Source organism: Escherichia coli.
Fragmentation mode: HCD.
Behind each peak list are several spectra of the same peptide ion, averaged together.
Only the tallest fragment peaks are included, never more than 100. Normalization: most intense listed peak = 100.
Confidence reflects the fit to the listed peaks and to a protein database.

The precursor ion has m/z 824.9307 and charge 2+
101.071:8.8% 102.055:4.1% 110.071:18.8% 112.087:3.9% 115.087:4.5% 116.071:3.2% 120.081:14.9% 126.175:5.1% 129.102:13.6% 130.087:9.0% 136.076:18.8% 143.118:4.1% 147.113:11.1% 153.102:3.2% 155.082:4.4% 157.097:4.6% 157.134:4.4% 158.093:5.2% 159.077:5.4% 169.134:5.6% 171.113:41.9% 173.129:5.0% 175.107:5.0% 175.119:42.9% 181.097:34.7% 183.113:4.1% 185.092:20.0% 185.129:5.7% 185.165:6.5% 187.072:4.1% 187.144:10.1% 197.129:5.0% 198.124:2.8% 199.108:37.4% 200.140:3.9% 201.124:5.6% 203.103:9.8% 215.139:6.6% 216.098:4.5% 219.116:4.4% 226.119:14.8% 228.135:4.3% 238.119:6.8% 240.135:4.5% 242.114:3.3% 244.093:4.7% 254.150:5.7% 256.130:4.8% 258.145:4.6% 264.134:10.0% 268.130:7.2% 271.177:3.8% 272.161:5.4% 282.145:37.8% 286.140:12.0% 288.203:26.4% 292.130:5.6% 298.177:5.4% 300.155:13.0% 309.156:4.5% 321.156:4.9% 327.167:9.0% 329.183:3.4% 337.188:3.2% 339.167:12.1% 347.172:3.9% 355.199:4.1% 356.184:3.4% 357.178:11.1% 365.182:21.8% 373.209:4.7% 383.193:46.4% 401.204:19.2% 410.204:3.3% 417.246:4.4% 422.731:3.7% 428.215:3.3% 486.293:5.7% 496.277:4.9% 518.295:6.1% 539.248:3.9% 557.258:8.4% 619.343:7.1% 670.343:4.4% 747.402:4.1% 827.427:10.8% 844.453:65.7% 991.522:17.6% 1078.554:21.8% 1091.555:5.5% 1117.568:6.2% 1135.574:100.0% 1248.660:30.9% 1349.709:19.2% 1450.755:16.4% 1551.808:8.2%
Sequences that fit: {"PTTTIGSFPQTTEIR": "99%"}
Bonds covered: 14 of 14
Source protein: 5-methyltetrahydropteroyltriglutamate--homocysteine methyltransferase (metE, P25665)
Assigned peaks: 175.119 -> y1, 288.203 -> y2, 417.246 -> y3, 518.295 -> y4, 619.343 -> y5, 747.402 -> y6, 844.453 -> y7, 422.731 -> y7++, 991.522 -> y8, 1078.554 -> y9, 1135.574 -> y10, 1248.660 -> y11, 1349.709 -> y12, 1450.755 -> y13, 1551.808 -> y14, 199.108 -> b2, 300.155 -> b3, 401.204 -> b4, 158.093 -> y1-NH3, 271.177 -> y2-NH3, 827.427 -> y7-NH3, 1117.568 -> y10-H2O, 181.097 -> b2-H2O, 282.145 -> b3-H2O, 383.193 -> b4-H2O, 171.113 -> a2, 272.161 -> a3, 373.209 -> a4, 175.107 -> int. TT-CO, 185.092 -> int. TT-H2O, 187.144 -> int. TI-CO, 197.129 -> int. TI-H2O, 198.124 -> int. PQ-CO, 203.103 -> int. TT, 215.139 -> int. TI, 226.119 -> int. PQ, 240.135 -> int. IGS-H2O, 258.145 -> int. IGS, 292.130 -> int. GSF, 309.156 -> int. PQT-H2O, 327.167 -> int. PQT, 428.215 -> int. PQTT, 557.258 -> int. PQTTE, 670.343 -> int. PQTTEI, 101.071 -> imm Q, 102.055 -> imm E, 112.087 -> imm R-NH3, 120.081 -> imm F